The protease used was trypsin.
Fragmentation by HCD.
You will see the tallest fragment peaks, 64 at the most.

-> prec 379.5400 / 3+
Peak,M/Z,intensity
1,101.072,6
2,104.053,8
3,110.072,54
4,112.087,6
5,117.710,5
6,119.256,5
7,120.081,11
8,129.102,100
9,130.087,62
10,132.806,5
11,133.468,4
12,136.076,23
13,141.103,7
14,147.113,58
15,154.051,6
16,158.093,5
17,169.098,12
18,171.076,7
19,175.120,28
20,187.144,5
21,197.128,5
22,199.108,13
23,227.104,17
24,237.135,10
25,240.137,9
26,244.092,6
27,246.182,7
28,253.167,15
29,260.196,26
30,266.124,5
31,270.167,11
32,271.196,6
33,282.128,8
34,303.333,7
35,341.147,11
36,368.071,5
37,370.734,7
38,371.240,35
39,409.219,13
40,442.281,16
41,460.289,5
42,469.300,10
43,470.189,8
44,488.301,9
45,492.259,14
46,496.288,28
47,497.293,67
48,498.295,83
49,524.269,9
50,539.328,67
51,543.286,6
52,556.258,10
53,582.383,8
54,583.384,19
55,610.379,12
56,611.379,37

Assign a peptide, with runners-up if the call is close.
1. PENEKPAPVR | 99%

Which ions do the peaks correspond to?
112.087 -> imm R-NH3; 158.093 -> y1-NH3; 175.120 -> y1; 199.108 -> a2; 227.104 -> b2; 270.167 -> y5++; 341.147 -> b3; 371.240 -> y3; 442.281 -> y4; 470.189 -> b4; 539.328 -> y5

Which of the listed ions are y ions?
y1, y3, y4 and y5.

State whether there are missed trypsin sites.
The peptide contains none.